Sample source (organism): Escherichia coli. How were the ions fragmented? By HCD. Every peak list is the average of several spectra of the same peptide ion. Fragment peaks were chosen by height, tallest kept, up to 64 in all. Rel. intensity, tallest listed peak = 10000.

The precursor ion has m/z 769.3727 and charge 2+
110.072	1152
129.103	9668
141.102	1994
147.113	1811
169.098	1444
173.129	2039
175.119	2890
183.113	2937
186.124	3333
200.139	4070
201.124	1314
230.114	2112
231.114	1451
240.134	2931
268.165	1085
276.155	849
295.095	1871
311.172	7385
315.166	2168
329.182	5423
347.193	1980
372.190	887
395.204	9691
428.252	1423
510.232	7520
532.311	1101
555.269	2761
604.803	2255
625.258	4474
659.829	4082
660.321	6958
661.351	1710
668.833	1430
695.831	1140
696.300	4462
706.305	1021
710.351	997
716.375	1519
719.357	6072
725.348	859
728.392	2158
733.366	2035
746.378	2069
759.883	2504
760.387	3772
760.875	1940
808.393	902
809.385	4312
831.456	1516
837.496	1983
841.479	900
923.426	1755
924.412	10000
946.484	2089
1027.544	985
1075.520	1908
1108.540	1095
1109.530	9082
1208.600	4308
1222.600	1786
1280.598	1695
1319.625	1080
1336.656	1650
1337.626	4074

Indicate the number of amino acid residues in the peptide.
It has 13 residues.

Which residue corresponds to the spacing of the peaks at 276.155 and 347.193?
That is a gap of 71.038, so it matches alanine (A) (residue mass 71.037).

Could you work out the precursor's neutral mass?
That works out to 1536.731 Da: (m/z − 1.00728) × 2.

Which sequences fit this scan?
AKDFEDAVEK[Carboxymethyl]AEK, 0.99

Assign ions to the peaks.
129.103 y1-H2O
147.113 y1
183.113 b2-NH3
200.139 b2
276.155 y2
315.166 b3
329.182 y3-H2O
347.193 y3
706.305 b6
725.348 y12-NH3²⁺

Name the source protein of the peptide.
Bifunctional aldehyde-alcohol dehydrogenase AdhE (adhE, P0A9Q7), residues 346 to 358.

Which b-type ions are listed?
b2, b3 and b6.

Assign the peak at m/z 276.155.
Assignment for m/z 276.155: y2, i.e. the last 2 residues (EK), charge 1+.